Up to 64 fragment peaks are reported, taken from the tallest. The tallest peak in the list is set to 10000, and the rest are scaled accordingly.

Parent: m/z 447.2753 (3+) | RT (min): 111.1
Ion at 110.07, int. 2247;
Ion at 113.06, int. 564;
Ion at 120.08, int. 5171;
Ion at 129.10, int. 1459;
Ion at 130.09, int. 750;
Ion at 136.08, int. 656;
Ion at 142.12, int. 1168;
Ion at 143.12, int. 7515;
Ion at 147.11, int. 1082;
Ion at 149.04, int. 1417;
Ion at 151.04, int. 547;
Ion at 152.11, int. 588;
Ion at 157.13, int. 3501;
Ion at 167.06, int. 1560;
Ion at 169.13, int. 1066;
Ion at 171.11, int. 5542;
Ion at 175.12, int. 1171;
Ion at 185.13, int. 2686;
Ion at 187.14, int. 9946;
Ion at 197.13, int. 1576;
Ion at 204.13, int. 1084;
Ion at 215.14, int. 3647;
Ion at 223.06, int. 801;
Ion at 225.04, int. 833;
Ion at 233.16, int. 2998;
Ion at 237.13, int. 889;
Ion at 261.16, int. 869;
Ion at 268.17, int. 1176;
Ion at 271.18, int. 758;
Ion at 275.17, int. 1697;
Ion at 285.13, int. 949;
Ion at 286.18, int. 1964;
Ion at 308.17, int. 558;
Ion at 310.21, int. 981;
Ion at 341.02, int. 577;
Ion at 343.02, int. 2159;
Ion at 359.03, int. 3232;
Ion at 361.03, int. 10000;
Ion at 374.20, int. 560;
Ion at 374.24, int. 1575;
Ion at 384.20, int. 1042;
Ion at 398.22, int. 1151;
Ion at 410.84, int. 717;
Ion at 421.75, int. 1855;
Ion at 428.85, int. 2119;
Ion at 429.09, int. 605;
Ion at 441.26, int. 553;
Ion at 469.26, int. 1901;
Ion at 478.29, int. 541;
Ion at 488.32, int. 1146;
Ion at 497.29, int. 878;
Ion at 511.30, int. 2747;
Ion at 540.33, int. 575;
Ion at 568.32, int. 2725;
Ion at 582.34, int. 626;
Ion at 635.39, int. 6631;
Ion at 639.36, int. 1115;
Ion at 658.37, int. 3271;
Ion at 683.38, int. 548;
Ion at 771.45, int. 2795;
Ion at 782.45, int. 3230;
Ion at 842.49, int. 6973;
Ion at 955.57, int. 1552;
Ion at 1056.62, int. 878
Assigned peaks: 110.07 [imm H], 120.08 [imm F], 129.10 [y1-H2O], 130.09 [y1-NH3], 143.12 [a2], 147.11 [y1], 171.11 [b2], 204.13 [y2], 268.17 [int(ALT-H2O)], 275.17 [y3], 286.18 [int(ALT)], 308.17 [int(HVA)], 374.24 [y4], 384.20 [int(FHV)], 398.22 [int(LFH)], 421.75 [y8²⁺], 469.26 [int(ALFH)], 478.29 [y9²⁺], 497.29 [int(LFHV)], 511.30 [y5], 658.37 [y6], 771.45 [y7], 842.49 [y8], 955.57 [y9], 1056.62 [y10]
Candidate peptides:
* VALTIALFHVAGK (confidence 0.99)
Elemental formula: C64H106N16O15
Protein match: Choline transporter-like protein (SLC44A1, A0AAA9T4C9)

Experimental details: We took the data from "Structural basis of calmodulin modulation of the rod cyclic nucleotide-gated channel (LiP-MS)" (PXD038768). The sample was taken from Bos taurus. Conditions of this sample: material: rod outer segment membranes. The peptides come from proteins digested with trypsin. Instrument and fragmentation method: Orbitrap Exploris 480, HCD.